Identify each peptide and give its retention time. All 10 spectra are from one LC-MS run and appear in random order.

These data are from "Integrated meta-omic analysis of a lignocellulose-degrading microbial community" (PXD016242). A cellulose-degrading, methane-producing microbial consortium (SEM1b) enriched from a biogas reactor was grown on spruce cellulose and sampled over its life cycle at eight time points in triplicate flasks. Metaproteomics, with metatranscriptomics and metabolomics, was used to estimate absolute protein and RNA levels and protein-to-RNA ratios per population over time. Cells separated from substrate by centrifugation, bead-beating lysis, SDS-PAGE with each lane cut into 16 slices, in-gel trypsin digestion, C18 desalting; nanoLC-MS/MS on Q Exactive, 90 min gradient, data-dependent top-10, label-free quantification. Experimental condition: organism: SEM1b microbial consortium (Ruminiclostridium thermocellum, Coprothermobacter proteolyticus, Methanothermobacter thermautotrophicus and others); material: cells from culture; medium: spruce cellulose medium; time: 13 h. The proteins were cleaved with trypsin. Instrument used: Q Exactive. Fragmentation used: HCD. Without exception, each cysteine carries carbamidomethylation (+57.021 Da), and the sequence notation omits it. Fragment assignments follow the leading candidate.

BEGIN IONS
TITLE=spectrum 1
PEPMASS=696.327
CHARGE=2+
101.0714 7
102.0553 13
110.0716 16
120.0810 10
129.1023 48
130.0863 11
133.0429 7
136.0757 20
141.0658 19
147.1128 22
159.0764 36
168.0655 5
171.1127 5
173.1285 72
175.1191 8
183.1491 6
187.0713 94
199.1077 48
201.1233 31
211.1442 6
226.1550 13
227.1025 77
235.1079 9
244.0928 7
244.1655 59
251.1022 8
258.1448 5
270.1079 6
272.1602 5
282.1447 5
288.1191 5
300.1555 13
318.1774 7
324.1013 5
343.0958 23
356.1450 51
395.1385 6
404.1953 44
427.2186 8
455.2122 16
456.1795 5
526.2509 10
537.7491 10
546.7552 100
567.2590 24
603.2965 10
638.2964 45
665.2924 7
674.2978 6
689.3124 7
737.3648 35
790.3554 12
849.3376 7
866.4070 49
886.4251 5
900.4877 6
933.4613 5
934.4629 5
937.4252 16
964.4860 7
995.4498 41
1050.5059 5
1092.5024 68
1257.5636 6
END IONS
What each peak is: 102.0553 -> E immonium, 129.1023 -> y1-H2O, 130.0863 -> y1-NH3, 133.0429 -> C(cam) immonium, 136.0757 -> Y immonium, 147.1128 -> y1, 159.0764 -> a2, 171.1127 -> VA internal, 183.1491 -> LP-CO internal, 187.0713 -> b2, 199.1077 -> PE-CO internal, 211.1442 -> LP internal, 226.1550 -> y2-H2O, 227.1025 -> PE internal, 235.1079 -> AY internal, 244.1655 -> y2, 272.1602 -> a3, 282.1447 -> b3-H2O, 300.1555 -> b3, 324.1013 -> YC internal, 356.1450 -> PEE internal, 395.1385 -> AYC internal, 404.1953 -> y3, 455.2122 -> PEEV internal, 526.2509 -> b5, 537.7491 -> y9-H2O(2+), 546.7552 -> y9(2+), 567.2590 -> y4, 603.2965 -> y10(2+), 638.2964 -> y5, 689.3124 -> PEEVAY internal, 737.3648 -> y6, 866.4070 -> y7, 995.4498 -> y8, 1092.5024 -> y9
Match: GELPEEVAYCPK
Conf.: 0.99
Elution time: 20.1 minutes

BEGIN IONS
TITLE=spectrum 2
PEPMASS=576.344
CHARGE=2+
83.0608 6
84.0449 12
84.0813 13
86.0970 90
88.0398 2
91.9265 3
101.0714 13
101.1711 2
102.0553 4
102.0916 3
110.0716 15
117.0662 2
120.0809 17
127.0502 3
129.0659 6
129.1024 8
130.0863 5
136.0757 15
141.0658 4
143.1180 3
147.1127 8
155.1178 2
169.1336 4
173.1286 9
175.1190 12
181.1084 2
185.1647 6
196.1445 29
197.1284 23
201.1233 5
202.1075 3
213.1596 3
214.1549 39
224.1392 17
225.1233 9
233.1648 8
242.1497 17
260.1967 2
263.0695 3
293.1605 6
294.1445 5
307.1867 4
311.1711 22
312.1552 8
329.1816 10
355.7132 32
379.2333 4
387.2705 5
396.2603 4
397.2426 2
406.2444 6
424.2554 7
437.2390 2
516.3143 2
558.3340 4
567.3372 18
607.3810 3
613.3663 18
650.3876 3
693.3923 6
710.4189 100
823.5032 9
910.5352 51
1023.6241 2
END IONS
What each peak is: 84.0449 -> E-H2O immonium, 86.0970 -> L/I immonium, 101.0714 -> a1, 102.0553 -> E immonium, 173.1286 -> LS-CO internal, 175.1190 -> y1, 185.1647 -> LV-CO internal, 201.1233 -> LS internal, 213.1596 -> LV internal, 214.1549 -> a2, 224.1392 -> b2-H2O, 225.1233 -> b2-NH3, 242.1497 -> b2, 307.1867 -> y5(2+), 311.1711 -> b3-H2O, 312.1552 -> b3-NH3, 329.1816 -> b3, 355.7132 -> y6(2+), 387.2705 -> y3, 424.2554 -> b4-H2O, 437.2390 -> LPPE internal, 516.3143 -> y4, 567.3372 -> precursor-H2O(2+), 613.3663 -> y5, 693.3923 -> y6-NH3, 710.4189 -> y6, 823.5032 -> y7, 910.5352 -> y8, 1023.6241 -> y9
Match: QLSLPPELVR
Conf.: 0.99
Elution time: 31.6 minutes

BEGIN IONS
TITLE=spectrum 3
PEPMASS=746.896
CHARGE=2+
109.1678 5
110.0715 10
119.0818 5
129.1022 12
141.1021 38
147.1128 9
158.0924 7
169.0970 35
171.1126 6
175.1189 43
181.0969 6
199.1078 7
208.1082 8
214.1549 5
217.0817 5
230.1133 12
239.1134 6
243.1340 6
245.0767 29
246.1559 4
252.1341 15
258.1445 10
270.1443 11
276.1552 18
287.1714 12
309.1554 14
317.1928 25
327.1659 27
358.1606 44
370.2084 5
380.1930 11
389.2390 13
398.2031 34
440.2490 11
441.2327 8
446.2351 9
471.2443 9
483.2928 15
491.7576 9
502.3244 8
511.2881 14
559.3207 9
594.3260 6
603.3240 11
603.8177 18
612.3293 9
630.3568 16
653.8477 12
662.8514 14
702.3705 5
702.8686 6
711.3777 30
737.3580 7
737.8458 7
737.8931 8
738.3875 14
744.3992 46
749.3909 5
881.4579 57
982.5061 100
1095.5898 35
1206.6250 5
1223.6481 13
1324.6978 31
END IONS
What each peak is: 110.0715 -> H immonium, 141.1021 -> a2, 158.0924 -> y1-NH3, 169.0970 -> b2, 171.1126 -> PT-CO internal, 175.1189 -> y1, 181.0969 -> PT-H2O internal, 199.1078 -> PT internal, 230.1133 -> TQ internal, 239.1134 -> TH internal, 243.1340 -> LE internal, 246.1559 -> y2, 252.1341 -> b3-H2O, 270.1443 -> b3, 309.1554 -> PTQ-H2O internal, 317.1928 -> y3, 327.1659 -> PTQ internal, 370.2084 -> a4, 380.1930 -> b4-H2O, 398.2031 -> b4, 440.2490 -> PTQI internal, 441.2327 -> y8(2+), 446.2351 -> y4, 483.2928 -> a5, 491.7576 -> y9(2+), 511.2881 -> b5, 559.3207 -> y5, 594.3260 -> b6-H2O, 603.3240 -> y11-H2O(2+), 603.8177 -> y11-NH3(2+), 612.3293 -> b6, 630.3568 -> y6, 653.8477 -> y12-H2O(2+), 662.8514 -> y12(2+), 702.3705 -> y13-H2O(2+), 702.8686 -> y13-NH3(2+), 711.3777 -> y13(2+), 737.8931 -> precursor-H2O(2+), 738.3875 -> precursor-NH3(2+), 744.3992 -> y7, 749.3909 -> b7, 881.4579 -> y8, 982.5061 -> y9, 1095.5898 -> y10, 1206.6250 -> y11-NH3, 1223.6481 -> y11, 1324.6978 -> y12
Match: APTQITHNALEAAR
Conf.: 0.99
Elution time: 13.7 minutes

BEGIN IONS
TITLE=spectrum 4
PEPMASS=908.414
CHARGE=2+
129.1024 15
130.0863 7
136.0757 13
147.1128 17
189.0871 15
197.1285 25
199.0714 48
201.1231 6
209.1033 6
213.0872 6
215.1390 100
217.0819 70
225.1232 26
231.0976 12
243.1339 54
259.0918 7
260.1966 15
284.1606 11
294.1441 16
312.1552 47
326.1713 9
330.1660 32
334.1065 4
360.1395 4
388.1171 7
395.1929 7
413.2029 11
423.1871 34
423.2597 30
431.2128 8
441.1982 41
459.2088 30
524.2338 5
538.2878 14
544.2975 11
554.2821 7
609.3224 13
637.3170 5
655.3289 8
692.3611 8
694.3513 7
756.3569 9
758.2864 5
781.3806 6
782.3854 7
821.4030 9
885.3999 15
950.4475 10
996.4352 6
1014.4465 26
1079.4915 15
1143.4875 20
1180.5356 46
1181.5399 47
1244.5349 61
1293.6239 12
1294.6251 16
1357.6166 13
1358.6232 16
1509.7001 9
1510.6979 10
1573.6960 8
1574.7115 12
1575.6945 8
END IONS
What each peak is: 129.1024 -> y1-H2O, 130.0863 -> y1-NH3, 136.0757 -> Y immonium, 147.1128 -> y1, 189.0871 -> SE-CO internal, 199.0714 -> SE-H2O internal, 201.1231 -> LS internal, 213.0872 -> TE-H2O internal, 215.1390 -> a2, 217.0819 -> SE internal, 225.1232 -> b2-H2O, 231.0976 -> TE internal, 243.1339 -> b2, 259.0918 -> EE internal, 260.1966 -> y2, 312.1552 -> b3-H2O, 330.1660 -> b3, 334.1065 -> M(ox)AD internal, 360.1395 -> TEE internal, 423.2597 -> y3, 431.2128 -> a4, 441.1982 -> b4-H2O, 459.2088 -> b4, 538.2878 -> y4, 554.2821 -> b5-H2O, 609.3224 -> y5, 655.3289 -> b6-H2O, 692.3611 -> y6-CH4SO, 756.3569 -> y6, 821.4030 -> y7-CH4SO, 885.3999 -> y7, 950.4475 -> y8-CH4SO, 996.4352 -> y8-H2O, 1014.4465 -> y8, 1079.4915 -> y9-CH4SO, 1143.4875 -> y9, 1180.5356 -> y10-CH4SO, 1181.5399 -> y10-CH4SO+i, 1244.5349 -> y10, 1293.6239 -> y11-CH4SO, 1294.6251 -> y11-CH4SO+i, 1357.6166 -> y11, 1358.6232 -> y11+i, 1509.7001 -> y13-CH4SO, 1510.6979 -> y13-CH4SO+i, 1573.6960 -> y13, 1574.7115 -> y13+i
Match: ELSEITEEEM(ox)ADYLK
Conf.: 0.99
Elution time: 28.7 minutes

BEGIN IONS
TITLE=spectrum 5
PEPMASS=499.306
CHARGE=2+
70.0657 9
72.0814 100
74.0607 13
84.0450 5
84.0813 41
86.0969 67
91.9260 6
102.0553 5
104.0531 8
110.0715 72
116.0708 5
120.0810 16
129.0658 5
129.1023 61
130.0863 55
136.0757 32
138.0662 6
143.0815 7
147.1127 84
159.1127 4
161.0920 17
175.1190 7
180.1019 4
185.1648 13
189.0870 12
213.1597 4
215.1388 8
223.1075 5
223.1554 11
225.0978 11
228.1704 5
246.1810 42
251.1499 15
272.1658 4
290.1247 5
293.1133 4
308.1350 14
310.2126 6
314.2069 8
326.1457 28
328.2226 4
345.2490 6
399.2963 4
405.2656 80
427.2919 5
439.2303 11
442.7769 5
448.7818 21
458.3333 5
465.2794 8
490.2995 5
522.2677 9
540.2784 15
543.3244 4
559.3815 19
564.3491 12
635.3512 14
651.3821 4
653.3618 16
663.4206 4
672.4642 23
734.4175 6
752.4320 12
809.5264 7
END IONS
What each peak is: 72.0814 -> V immonium, 74.0607 -> a1, 84.0813 -> K-NH3 immonium, 86.0969 -> L/I immonium, 110.0715 -> H immonium, 129.1023 -> y1-H2O, 130.0863 -> y1-NH3, 147.1127 -> y1, 161.0920 -> a2, 185.1648 -> LV-CO internal, 189.0870 -> b2, 213.1597 -> LV internal, 215.1388 -> IT internal, 223.1554 -> HI-CO internal, 225.0978 -> SH internal, 228.1704 -> y2-H2O, 246.1810 -> y2, 251.1499 -> HI internal, 308.1350 -> b3-H2O, 314.2069 -> TLV internal, 326.1457 -> b3, 328.2226 -> y3-NH3, 345.2490 -> y3, 405.2656 -> y7(2+), 427.2919 -> ITLV internal, 439.2303 -> b4, 448.7818 -> y8(2+), 458.3333 -> y4, 465.2794 -> HITL internal, 490.2995 -> precursor-H2O(2+), 522.2677 -> b5-H2O, 540.2784 -> b5, 559.3815 -> y5, 635.3512 -> b6-H2O, 653.3618 -> b6, 672.4642 -> y6, 734.4175 -> b7-H2O, 752.4320 -> b7, 809.5264 -> y7
Match: TSHITLVVK
Conf.: 0.99
Elution time: 14.8 minutes

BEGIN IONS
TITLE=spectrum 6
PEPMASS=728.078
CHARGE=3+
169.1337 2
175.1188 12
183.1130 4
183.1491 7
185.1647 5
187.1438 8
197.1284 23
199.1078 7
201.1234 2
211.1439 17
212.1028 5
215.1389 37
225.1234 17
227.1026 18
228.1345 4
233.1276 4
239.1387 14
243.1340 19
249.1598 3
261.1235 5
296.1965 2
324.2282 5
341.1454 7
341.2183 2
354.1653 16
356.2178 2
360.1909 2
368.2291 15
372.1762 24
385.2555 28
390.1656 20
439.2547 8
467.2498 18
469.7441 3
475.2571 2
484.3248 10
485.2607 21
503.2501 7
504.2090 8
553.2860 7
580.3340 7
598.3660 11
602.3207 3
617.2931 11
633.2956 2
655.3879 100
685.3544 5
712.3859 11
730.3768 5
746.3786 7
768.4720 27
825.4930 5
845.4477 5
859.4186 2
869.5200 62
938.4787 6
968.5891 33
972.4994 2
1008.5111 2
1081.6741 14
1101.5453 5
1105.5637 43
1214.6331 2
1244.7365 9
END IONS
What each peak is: 169.1337 -> VP-CO internal, 175.1188 -> y1, 183.1130 -> VT-H2O internal, 183.1491 -> PL-CO internal, 197.1284 -> VP internal, 199.1078 -> PE-CO internal, 201.1234 -> VT internal, 211.1439 -> PL internal, 212.1028 -> NP internal, 215.1389 -> a2, 225.1234 -> b2-H2O, 227.1026 -> PE internal, 228.1345 -> IN internal, 243.1340 -> b2, 341.1454 -> NPE internal, 341.2183 -> IIN internal, 354.1653 -> b3-H2O, 356.2178 -> IEI internal, 368.2291 -> y3-NH3, 372.1762 -> b3, 385.2555 -> y3, 390.1656 -> PEY internal, 467.2498 -> b4-H2O, 484.3248 -> y4, 485.2607 -> b4, 503.2501 -> PEYI internal, 504.2090 -> NPEY internal, 580.3340 -> b5-H2O, 598.3660 -> y5, 602.3207 -> PEYIV internal, 655.3879 -> y6, 712.3859 -> b6, 768.4720 -> y7, 869.5200 -> y8, 938.4787 -> b8, 968.5891 -> y9, 1081.6741 -> y10, 1101.5453 -> b9, 1214.6331 -> b10, 1244.7365 -> y11
Match: EIEIINPEYIVTLGNVPLR
Conf.: 0.99
Elution time: 61.4 minutes

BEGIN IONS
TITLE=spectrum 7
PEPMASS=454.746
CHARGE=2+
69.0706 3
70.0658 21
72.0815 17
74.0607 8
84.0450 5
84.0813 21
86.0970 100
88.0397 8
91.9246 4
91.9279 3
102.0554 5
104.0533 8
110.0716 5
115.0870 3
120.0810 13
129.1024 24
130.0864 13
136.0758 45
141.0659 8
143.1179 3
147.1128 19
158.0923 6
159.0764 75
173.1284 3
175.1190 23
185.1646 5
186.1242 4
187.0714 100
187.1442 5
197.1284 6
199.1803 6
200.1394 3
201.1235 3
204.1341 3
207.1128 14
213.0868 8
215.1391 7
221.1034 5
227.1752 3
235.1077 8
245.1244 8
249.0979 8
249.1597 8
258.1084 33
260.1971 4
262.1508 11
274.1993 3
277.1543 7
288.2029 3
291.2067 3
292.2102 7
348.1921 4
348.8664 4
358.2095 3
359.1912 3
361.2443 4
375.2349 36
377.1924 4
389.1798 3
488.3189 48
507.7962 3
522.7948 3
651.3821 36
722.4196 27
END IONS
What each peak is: 86.0970 -> L/I immonium, 88.0397 -> a1, 136.0758 -> Y immonium, 158.0923 -> y1-NH3, 159.0764 -> a2, 173.1284 -> IS-CO internal, 175.1190 -> y1, 187.0714 -> b2, 199.1803 -> II-CO internal, 201.1235 -> IS internal, 207.1128 -> AY-CO internal, 227.1752 -> II internal, 235.1077 -> AY internal, 245.1244 -> y2-NH3, 249.1597 -> YI-CO internal, 258.1084 -> b3, 262.1508 -> y2, 277.1543 -> YI internal, 348.1921 -> AYI internal, 358.2095 -> y3-NH3, 375.2349 -> y3, 488.3189 -> y4, 651.3821 -> y5, 722.4196 -> y6
Match: DAAYIISR
Conf.: 0.99
Elution time: 18.2 minutes

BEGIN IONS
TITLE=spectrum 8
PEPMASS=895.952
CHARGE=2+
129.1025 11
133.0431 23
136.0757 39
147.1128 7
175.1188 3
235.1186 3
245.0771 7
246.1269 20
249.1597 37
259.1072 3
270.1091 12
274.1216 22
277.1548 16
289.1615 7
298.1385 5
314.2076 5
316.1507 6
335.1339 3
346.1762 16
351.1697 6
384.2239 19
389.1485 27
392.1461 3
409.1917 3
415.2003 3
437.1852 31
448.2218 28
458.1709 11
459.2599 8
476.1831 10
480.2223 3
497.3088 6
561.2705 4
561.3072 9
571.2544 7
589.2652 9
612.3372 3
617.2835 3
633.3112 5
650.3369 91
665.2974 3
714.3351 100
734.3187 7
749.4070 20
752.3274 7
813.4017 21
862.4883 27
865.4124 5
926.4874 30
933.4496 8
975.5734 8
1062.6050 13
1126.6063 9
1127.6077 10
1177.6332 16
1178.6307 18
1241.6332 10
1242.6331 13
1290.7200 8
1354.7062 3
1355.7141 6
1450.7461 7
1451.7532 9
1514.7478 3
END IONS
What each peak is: 133.0431 -> C(cam) immonium, 136.0757 -> Y immonium, 175.1188 -> y1, 249.1597 -> a2, 277.1548 -> b2, 298.1385 -> LDS-H2O internal, 314.2076 -> SIL internal, 316.1507 -> LDS internal, 389.1485 -> CLD internal, 409.1917 -> a3, 437.1852 -> b3, 476.1831 -> CLDS internal, 480.2223 -> y4, 617.2835 -> y5, 650.3369 -> y6-CH4SO, 665.2974 -> b5, 714.3351 -> y6, 734.3187 -> b6-H2O, 749.4070 -> y7-CH4SO, 752.3274 -> b6, 813.4017 -> y7, 862.4883 -> y8-CH4SO, 865.4124 -> b7, 926.4874 -> y8, 975.5734 -> y9-CH4SO, 1062.6050 -> y10-CH4SO, 1126.6063 -> y10, 1127.6077 -> y10+i, 1177.6332 -> y11-CH4SO, 1178.6307 -> y11-CH4SO+i, 1241.6332 -> y11, 1242.6331 -> y11+i, 1290.7200 -> y12-CH4SO, 1354.7062 -> y12, 1450.7461 -> y13-CH4SO, 1451.7532 -> y13-CH4SO+i, 1514.7478 -> y13
Match: YICLDSILVPHTM(ox)GR
Conf.: 0.99
Elution time: 34.1 minutes

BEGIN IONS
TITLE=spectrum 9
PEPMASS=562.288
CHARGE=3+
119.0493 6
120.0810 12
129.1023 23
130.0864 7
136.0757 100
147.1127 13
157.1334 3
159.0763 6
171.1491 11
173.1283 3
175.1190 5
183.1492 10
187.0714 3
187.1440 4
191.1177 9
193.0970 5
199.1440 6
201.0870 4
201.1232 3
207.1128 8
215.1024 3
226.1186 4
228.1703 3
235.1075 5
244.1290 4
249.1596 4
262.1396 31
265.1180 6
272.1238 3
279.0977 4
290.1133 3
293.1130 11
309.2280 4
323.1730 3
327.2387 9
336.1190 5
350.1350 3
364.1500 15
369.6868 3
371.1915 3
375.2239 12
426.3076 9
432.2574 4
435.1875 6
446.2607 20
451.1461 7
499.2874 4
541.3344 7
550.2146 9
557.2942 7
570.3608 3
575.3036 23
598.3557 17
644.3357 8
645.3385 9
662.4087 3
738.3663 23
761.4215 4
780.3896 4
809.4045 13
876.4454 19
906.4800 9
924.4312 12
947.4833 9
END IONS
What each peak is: 129.1023 -> y1-H2O, 130.0864 -> y1-NH3, 136.0757 -> Y immonium, 147.1127 -> y1, 159.0763 -> DA-CO internal, 171.1491 -> VV-CO internal, 187.0714 -> DA internal, 199.1440 -> VV internal, 201.0870 -> EA internal, 207.1128 -> AY-CO internal, 215.1024 -> VD internal, 228.1703 -> b2, 235.1075 -> AY internal, 244.1290 -> y2-H2O, 262.1396 -> y2, 265.1180 -> YE-CO internal, 272.1238 -> VDG internal, 279.0977 -> YD internal, 293.1130 -> YE internal, 309.2280 -> b3-H2O, 327.2387 -> b3, 336.1190 -> DGY internal, 350.1350 -> YDA internal, 364.1500 -> AYE internal, 369.6868 -> y6(2+), 371.1915 -> VVDG internal, 375.2239 -> y3, 426.3076 -> b4, 435.1875 -> VDGY internal, 446.2607 -> y4, 451.1461 -> DGYD internal, 541.3344 -> b5, 557.2942 -> y5-H2O, 570.3608 -> a6, 575.3036 -> y5, 598.3557 -> b6, 738.3663 -> y6, 761.4215 -> b7, 809.4045 -> y7, 876.4454 -> b8, 924.4312 -> y8, 947.4833 -> b9
Match: KVVVDGYDAYEAIDK
Conf.: 0.99
Elution time: 21.4 minutes

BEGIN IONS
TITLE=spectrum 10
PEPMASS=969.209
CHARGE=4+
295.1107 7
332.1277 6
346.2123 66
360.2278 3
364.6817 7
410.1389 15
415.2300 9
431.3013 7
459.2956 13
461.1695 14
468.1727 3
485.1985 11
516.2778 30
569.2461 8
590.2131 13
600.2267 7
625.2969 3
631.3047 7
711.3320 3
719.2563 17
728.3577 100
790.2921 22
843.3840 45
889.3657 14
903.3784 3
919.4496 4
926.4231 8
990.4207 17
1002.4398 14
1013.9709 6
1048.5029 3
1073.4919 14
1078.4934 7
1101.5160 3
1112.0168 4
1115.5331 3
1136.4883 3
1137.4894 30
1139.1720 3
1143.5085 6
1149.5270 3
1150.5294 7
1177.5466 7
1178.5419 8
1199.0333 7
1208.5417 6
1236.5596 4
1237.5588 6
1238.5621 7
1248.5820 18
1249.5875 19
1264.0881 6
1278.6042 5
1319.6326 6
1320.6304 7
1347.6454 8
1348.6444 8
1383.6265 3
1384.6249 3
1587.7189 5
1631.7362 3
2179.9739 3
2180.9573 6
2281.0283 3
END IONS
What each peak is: 295.1107 -> FM(ox) internal, 332.1277 -> PM(ox)S internal, 346.2123 -> b3, 364.6817 -> y7(2+), 410.1389 -> FM(ox)D internal, 415.2300 -> y4, 431.3013 -> a4, 459.2956 -> b4, 461.1695 -> PM(ox)SE internal, 485.1985 -> PDTGN internal, 516.2778 -> y5, 569.2461 -> y10(2+), 590.2131 -> PM(ox)SEE internal, 631.3047 -> y6, 711.3320 -> y7-NH3, 719.2563 -> PM(ox)SEEE internal, 728.3577 -> y7, 843.3840 -> y8, 926.4231 -> y9-CH4SO, 990.4207 -> y9, 1048.5029 -> b9, 1073.4919 -> y10-CH4SO, 1137.4894 -> y10, 1139.1720 -> y30(3+), 1143.5085 -> y20(2+), 1177.5466 -> b10, 1178.5419 -> b10+i, 1199.0333 -> y21-NH3(2+), 1236.5596 -> y11, 1248.5820 -> b11, 1249.5875 -> b11+i, 1264.0881 -> y22(2+), 1319.6326 -> b23(2+), 1347.6454 -> b12, 1348.6444 -> b12+i, 1383.6265 -> y12, 1384.6249 -> y12+i, 1631.7362 -> y14
Match: FVVLPM(ox)SEEEAVLQMESLGHTFFVFM(ox)DPDTGNPK
Conf.: 0.99
Elution time: 66.5 minutes